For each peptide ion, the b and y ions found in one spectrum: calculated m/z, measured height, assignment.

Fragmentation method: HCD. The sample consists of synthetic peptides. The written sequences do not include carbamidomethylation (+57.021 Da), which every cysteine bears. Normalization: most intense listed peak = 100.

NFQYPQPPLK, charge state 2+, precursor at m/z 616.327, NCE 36
147.113 (4) (y1)
260.197 (2) (y2)
262.119 (9) (b2)
340.211 (3) (y6++)
357.250 (8) (y3)
390.177 (19) (b3)
454.302 (100) (y4)
553.241 (2) (b4)
582.361 (2) (y5)
679.414 (34) (y6)
842.477 (16) (y7)
970.536 (4) (y8)

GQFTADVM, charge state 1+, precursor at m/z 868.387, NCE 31
186.087 (100) (b2)
249.127 (45) (y2)
333.156 (40) (b3)
434.203 (20) (b4)
435.191 (59) (y4)
505.241 (17) (b5)
620.267 (14) (b6)
719.336 (11) (b7)

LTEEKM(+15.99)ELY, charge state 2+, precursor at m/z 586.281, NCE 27
182.081 (70) (y1)
215.139 (48) (b2)
295.165 (16) (y2)
344.182 (3) (b3)
374.681 (3) (b6++)
439.202 (38) (b7++)
473.224 (10) (b4)
479.215 (3) (y7++)
495.744 (18) (b8++)
529.739 (12) (y8++)
571.243 (4) (y4)
601.319 (5) (b5)
699.338 (15) (y5)
748.355 (15) (b6)
828.381 (22) (y6)
877.397 (100) (b7)
957.423 (76) (y7)
990.481 (55) (b8)
1058.471 (36) (y8)

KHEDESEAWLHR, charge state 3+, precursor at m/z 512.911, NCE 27
156.593 (4) (y2++)
175.119 (17) (y1)
213.135 (9) (y3++)
266.161 (9) (b2)
306.174 (23) (y4++)
312.178 (40) (y2)
341.693 (28) (y5++)
363.656 (6) (b6++)
395.204 (2) (b3)
406.214 (4) (y6++)
425.262 (70) (y3)
428.178 (21) (b7++)
449.730 (4) (y7++)
463.696 (23) (b8++)
510.231 (6) (b4)
514.251 (6) (y8++)
556.736 (11) (b9++)
571.765 (6) (y9++)
611.341 (62) (y4)
636.286 (26) (y10++)
639.273 (6) (b5)
681.807 (2) (b11++)
682.378 (34) (y5)
704.816 (100) (y11++)
726.305 (6) (b6)
811.421 (6) (y6)
855.348 (17) (b7)
898.453 (4) (y7)
926.385 (32) (b8)
1112.464 (9) (b9)
1142.522 (4) (y9)
1225.548 (4) (b10)

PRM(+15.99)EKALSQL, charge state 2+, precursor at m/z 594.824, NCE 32
132.102 (21) (y1)
260.160 (37) (y2)
347.193 (26) (y3)
365.189 (16) (b6++)
421.731 (32) (b7++)
465.247 (32) (b8++)
529.277 (66) (b9++)
658.334 (24) (b5)
729.371 (29) (b6)
842.455 (100) (b7)
929.487 (21) (b8)